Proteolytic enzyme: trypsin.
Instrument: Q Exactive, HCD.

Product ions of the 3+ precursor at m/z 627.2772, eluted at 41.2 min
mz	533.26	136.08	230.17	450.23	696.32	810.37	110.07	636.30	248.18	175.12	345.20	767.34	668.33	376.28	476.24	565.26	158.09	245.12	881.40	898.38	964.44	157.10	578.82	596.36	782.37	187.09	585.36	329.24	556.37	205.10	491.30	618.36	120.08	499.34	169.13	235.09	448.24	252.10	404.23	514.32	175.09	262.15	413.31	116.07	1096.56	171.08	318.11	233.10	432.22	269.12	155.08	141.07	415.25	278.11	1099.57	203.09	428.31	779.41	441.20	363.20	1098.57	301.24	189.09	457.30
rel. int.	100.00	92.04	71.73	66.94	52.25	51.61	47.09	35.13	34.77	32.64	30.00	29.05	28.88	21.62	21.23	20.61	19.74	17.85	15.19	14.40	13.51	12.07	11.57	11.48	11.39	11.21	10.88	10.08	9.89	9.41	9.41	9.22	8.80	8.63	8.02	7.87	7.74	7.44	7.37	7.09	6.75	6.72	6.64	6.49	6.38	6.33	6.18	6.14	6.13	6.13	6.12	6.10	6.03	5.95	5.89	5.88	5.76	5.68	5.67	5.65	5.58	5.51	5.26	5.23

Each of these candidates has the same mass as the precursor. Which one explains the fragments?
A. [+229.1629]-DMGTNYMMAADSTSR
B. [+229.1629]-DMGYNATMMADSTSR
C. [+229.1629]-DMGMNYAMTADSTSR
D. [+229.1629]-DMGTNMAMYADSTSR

[+229.1629]-DMGYNATMMADSTSR, candidate B.

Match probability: 99%
Peak labels: 533.26 [b3] | 136.08 [imm(Y)] | 230.17 [intact tag] | 450.23 [y4] | 696.32 [b4] | 810.37 [b5] | 636.30 [y6] | 175.12 [y1] | 345.20 [b1] | 767.34 [y7] | 668.33 [a4] | 476.24 [b2] | 565.26 [y5] | 158.09 [y1-NH3] | 245.12 [y2-NH3] | 881.40 [b6] | 898.38 [y8] | 964.44 [b7-H2O] | 782.37 [a5] | 205.10 [internal TM-CO] | 448.24 [a2] | 175.09 [internal MA-CO] | 262.15 [y2] | 171.08 [internal ST-H2O] | 318.11 [internal MAD] | 233.10 [internal TM] | 432.22 [y4-H2O] | 278.11 [internal YN] | 203.09 [internal MA] | 363.20 [y3] | 189.09 [internal ST]